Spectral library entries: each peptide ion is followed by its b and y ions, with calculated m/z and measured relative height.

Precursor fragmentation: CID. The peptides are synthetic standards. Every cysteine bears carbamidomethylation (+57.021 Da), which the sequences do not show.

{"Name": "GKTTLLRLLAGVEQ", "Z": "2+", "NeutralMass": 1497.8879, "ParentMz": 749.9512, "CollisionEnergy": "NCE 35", "peak_list": {"276.12": [12, "y2"], "287.17": [1, "b3"], "375.19": [3, "y3"], "388.22": [1, "b4"], "432.21": [17, "y4"], "442.29": [1, "b8++"], "443.26": [1, "y8++"], "498.83": [2, "b9++"], "499.80": [1, "y9++"], "501.30": [4, "b5"], "503.25": [29, "y5"], "534.35": [6, "b10++"], "556.35": [3, "y10++"], "562.86": [6, "b11++"], "606.87": [1, "y11++"], "612.40": [51, "b12++"], "614.39": [8, "b6"], "616.33": [8, "y6"], "657.39": [1, "y12++"], "676.92": [77, "b13++"], "721.44": [2, "y13++"], "729.41": [7, "y7"], "770.49": [13, "b7"], "883.57": [17, "b8"], "885.52": [19, "y8"], "996.66": [100, "b9"], "998.60": [25, "y9"], "1067.69": [95, "b10"], "1111.68": [5, "y10"], "1124.71": [11, "b11"], "1212.73": [7, "y11"], "1223.78": [80, "b12"], "1313.78": [10, "y12"], "1352.83": [17, "b13"]}}

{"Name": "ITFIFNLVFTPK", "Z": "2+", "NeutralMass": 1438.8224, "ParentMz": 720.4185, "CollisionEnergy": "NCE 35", "peak_list": {"215.14": [1, "b2"], "244.17": [1, "y2"], "345.21": [3, "y3"], "362.21": [9, "b3"], "409.74": [1, "y7++"], "475.29": [15, "b4"], "483.28": [5, "y8++"], "492.28": [2, "y4"], "539.82": [3, "y9++"], "591.35": [3, "y5"], "613.35": [13, "y10++"], "622.36": [32, "b5"], "663.88": [12, "y11++"], "704.43": [1, "y6"], "736.40": [1, "b6"], "818.48": [100, "y7"], "849.49": [1, "b7"], "948.56": [1, "b8"], "965.55": [65, "y8"], "1078.63": [11, "y9"], "1095.62": [1, "b9"], "1196.67": [1, "b10"], "1225.70": [8, "y10"], "1293.72": [2, "b11"], "1326.75": [1, "y11"]}}

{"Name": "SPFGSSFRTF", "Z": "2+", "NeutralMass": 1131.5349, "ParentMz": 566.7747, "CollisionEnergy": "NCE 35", "peak_list": {"166.09": [3, "y1"], "185.09": [9, "b2"], "267.13": [9, "y2"], "329.17": [1, "y5++"], "332.16": [23, "b3"], "372.69": [3, "y6++"], "389.18": [13, "b4"], "401.20": [2, "y7++"], "423.24": [19, "y3"], "433.71": [10, "b8++"], "474.73": [52, "y8++"], "476.21": [12, "b5"], "484.24": [36, "b9++"], "523.26": [40, "y9++"], "570.30": [5, "y4"], "657.34": [41, "y5"], "710.31": [2, "b7"], "744.37": [46, "y6"], "801.39": [100, "y7"], "866.42": [15, "b8"], "948.46": [49, "y8"], "967.46": [7, "b9"], "1045.51": [1, "y9"]}}

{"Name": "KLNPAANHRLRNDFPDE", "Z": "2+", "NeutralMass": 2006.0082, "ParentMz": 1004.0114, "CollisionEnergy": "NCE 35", "peak_list": {"356.23": [1, "b3"], "360.14": [1, "y3"], "453.28": [1, "b4"], "503.24": [2, "y8++"], "507.21": [1, "y4"], "524.32": [1, "b5"], "558.33": [1, "b10++"], "581.29": [1, "y9++"], "595.36": [1, "b6"], "622.24": [2, "y5"], "636.38": [2, "b11++"], "649.82": [1, "y10++"], "693.40": [3, "b12++"], "709.40": [1, "b7"], "742.36": [19, "y12++"], "750.91": [53, "b13++"], "824.44": [8, "b14++"], "826.40": [2, "y14++"], "846.46": [3, "b8"], "872.97": [1, "b15++"], "883.42": [2, "y15++"], "892.38": [1, "y7"], "930.48": [100, "b16++"], "939.96": [15, "y16++"], "1005.46": [1, "y8"], "1115.64": [1, "b10"], "1161.56": [1, "y9"], "1271.74": [1, "b11"], "1298.62": [1, "y10"], "1385.79": [1, "b12"], "1412.67": [1, "y11"], "1483.70": [1, "y12"], "1500.81": [1, "b13"], "1554.74": [1, "y13"], "1647.88": [1, "b14"], "1651.79": [1, "y14"]}}

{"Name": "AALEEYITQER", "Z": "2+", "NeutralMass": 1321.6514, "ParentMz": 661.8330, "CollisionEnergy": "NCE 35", "peak_list": {"256.17": [5, "b3"], "304.16": [20, "y2"], "385.21": [10, "b4"], "405.21": [1, "y6++"], "432.22": [34, "y3"], "514.25": [19, "b5"], "533.27": [100, "y4"], "534.25": [25, "y8++"], "590.80": [44, "y9++"], "626.31": [5, "y10++"], "646.35": [49, "y5"], "677.31": [25, "b6"], "790.40": [52, "b7"], "809.42": [55, "y6"], "891.45": [20, "b8"], "938.46": [42, "y7"], "1019.50": [17, "b9"], "1067.50": [23, "y8"], "1148.55": [9, "b10"], "1180.58": [3, "y9"], "1251.62": [1, "y10"]}}

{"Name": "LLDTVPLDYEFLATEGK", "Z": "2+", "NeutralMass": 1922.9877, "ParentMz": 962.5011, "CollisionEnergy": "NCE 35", "peak_list": {"333.18": [1, "y3"], "342.20": [2, "b3"], "434.22": [1, "y4"], "443.25": [1, "b4"], "505.26": [1, "y5"], "529.26": [1, "y9++"], "542.32": [13, "b5"], "586.78": [1, "y10++"], "618.35": [1, "y6"], "639.37": [1, "b6"], "691.85": [3, "y12++"], "741.38": [1, "y13++"], "752.46": [1, "b7"], "765.41": [2, "y7"], "791.90": [1, "y14++"], "849.42": [2, "y15++"], "867.48": [2, "b8"], "894.46": [2, "y8"], "905.96": [1, "y16++"], "1030.55": [1, "b9"], "1057.52": [5, "y9"], "1159.59": [1, "b10"], "1172.55": [2, "y10"], "1285.63": [1, "y11"], "1306.66": [1, "b11"], "1382.68": [100, "y12"], "1419.74": [1, "b12"], "1481.75": [2, "y13"], "1490.78": [1, "b13"], "1582.80": [1, "y14"], "1591.83": [1, "b14"], "1697.83": [1, "y15"], "1720.87": [1, "b15"], "1777.89": [1, "b16"]}}

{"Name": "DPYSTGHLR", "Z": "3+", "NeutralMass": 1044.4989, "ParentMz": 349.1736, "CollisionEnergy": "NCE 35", "peak_list": {"175.12": [9, "y1"], "213.09": [18, "b2"], "213.13": [18, "y3++"], "241.65": [4, "y4++"], "288.20": [5, "y2"], "292.17": [9, "y5++"], "335.69": [40, "y6++"], "376.15": [6, "b3"], "379.66": [3, "b7++"], "417.22": [100, "y7++"], "425.26": [2, "y3"], "436.20": [4, "b8++"], "463.18": [1, "b4"], "465.74": [8, "y8++"], "482.28": [3, "y4"], "564.23": [1, "b5"], "583.33": [4, "y5"], "621.25": [1, "b6"], "670.36": [2, "y6"], "833.43": [1, "y7"]}}

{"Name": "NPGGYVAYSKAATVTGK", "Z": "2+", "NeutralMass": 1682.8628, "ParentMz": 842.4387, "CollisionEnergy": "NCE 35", "peak_list": {"269.12": [1, "b3"], "305.18": [15, "y3"], "326.15": [4, "b4"], "388.24": [1, "y8++"], "404.25": [9, "y4"], "431.75": [1, "y9++"], "489.21": [16, "b5"], "505.30": [18, "y5"], "513.28": [2, "y10++"], "519.26": [2, "b10++"], "548.80": [3, "y11++"], "576.34": [17, "y6"], "588.28": [25, "b6"], "590.29": [1, "b12++"], "598.34": [6, "y12++"], "647.37": [36, "y7"], "659.31": [24, "b7"], "690.35": [4, "b14++"], "708.38": [40, "y14++"], "736.89": [72, "y15++"], "740.88": [8, "b15++"], "769.39": [12, "b16++"], "775.47": [24, "y8"], "785.42": [99, "y16++"], "822.38": [20, "b8"], "862.50": [48, "y9"], "909.41": [10, "b9"], "1025.56": [73, "y10"], "1037.51": [10, "b10"], "1096.60": [100, "y11"], "1108.54": [9, "b11"], "1179.58": [12, "b12"], "1195.67": [52, "y12"], "1280.63": [8, "b13"], "1358.73": [11, "y13"], "1379.70": [17, "b14"], "1415.75": [19, "y14"], "1472.77": [7, "y15"], "1480.74": [6, "b15"], "1537.76": [2, "b16"]}}

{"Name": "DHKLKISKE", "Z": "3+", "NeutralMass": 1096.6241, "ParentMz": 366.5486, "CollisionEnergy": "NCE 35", "peak_list": {"127.05": [1, "b2++"], "148.06": [43, "y1"], "182.10": [3, "y3++"], "191.10": [3, "b3++"], "238.64": [13, "y4++"], "253.09": [100, "b2"], "276.16": [5, "y2"], "302.69": [44, "y5++"], "311.69": [45, "b5++"], "363.19": [1, "y3"], "381.19": [5, "b3"], "411.75": [5, "b7++"], "423.28": [37, "y7++"], "475.79": [48, "b8++"], "476.27": [74, "y4"], "494.27": [9, "b4"], "604.37": [8, "y5"], "622.37": [3, "b5"], "717.45": [4, "y6"], "735.45": [1, "b6"], "822.48": [1, "b7"]}}

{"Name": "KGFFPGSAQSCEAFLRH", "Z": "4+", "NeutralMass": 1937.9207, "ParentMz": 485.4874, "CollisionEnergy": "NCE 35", "peak_list": {"142.43": [1, "y3+++"], "156.08": [8, "y1"], "167.10": [1, "b3++"], "186.12": [1, "b2"], "213.13": [1, "y3++"], "215.13": [1, "y5+++"], "258.14": [1, "y6+++"], "286.67": [4, "y4++"], "289.16": [6, "b5++"], "311.49": [1, "y7+++"], "312.18": [3, "y2"], "317.67": [8, "b6++"], "322.19": [6, "y5++"], "333.19": [10, "b3"], "340.50": [6, "y8+++"], "361.19": [7, "b7++"], "383.18": [8, "y9+++"], "386.71": [3, "y6++"], "396.71": [17, "b8++"], "406.86": [10, "y10+++"], "425.26": [8, "y3"], "435.87": [13, "y11+++"], "460.73": [7, "b9++"], "466.72": [17, "y7++"], "480.26": [6, "b4"], "487.23": [1, "y13+++"], "504.25": [3, "b10++"], "510.24": [53, "y8++"], "536.25": [1, "y14+++"], "572.33": [12, "y4"], "574.27": [100, "y9++"], "577.31": [2, "b5"], "584.27": [2, "b11++"], "585.28": [4, "y15+++"], "595.29": [2, "b16+++"], "604.28": [3, "y16+++"], "609.79": [19, "y10++"], "634.33": [10, "b6"], "643.37": [10, "y5"], "653.30": [21, "y11++"], "681.81": [15, "y12++"], "684.31": [2, "b13++"], "721.37": [33, "b7"], "730.34": [3, "y13++"], "772.41": [1, "y6"], "792.40": [3, "b8"], "814.38": [2, "b15++"], "877.41": [1, "y15++"], "920.46": [1, "b9"], "932.44": [1, "y7"]}}